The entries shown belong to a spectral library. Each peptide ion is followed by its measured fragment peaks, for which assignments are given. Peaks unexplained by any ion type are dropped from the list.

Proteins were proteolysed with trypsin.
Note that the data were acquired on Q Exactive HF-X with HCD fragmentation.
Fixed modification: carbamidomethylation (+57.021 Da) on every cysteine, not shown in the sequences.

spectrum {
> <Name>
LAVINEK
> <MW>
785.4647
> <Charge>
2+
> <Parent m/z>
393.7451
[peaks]
[129.104 99] y1-H2O
[130.088 10] y1-NH3
[147.115 24] y1
[157.136 87] a2
[185.131 59] b2
[276.160 12] y2
[390.203 51] y3
[503.290 55] y4
[602.358 100] y5
[673.397 80] y6
}
ID confidence: 0.99

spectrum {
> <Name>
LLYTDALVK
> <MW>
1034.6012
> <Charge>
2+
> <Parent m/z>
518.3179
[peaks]
[129.104 8] y1-H2O
[130.089 5] y1-NH3
[136.078 37] Y immonium
[147.115 9] y1
[199.183 100] a2
[227.178 28] b2
[246.184 7] y2
[288.123 5] int(TDA)
[300.160 4] int(DAL)
[359.270 6] y3
[380.152 4] int(YTD)
[401.209 6] int(TDAL)
[430.307 8] y4
[451.190 8] int(YTDA)
[545.334 7] y5
[646.387 21] y6
[791.446 5] y7-H2O
[809.451 69] y7
[922.537 13] y8
}
ID confidence: 0.99

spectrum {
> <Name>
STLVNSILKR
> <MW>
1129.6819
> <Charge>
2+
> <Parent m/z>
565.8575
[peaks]
[161.094 15] a2
[175.122 27] y1
[189.090 30] b2
[284.165 68] b3-H2O
[302.175 28] b3
[415.273 16] y7(2+)
[471.815 32] y8(2+)
[616.423 24] y5
[730.467 100] y6
[829.537 65] y7
[942.622 26] y8
}
ID confidence: 0.99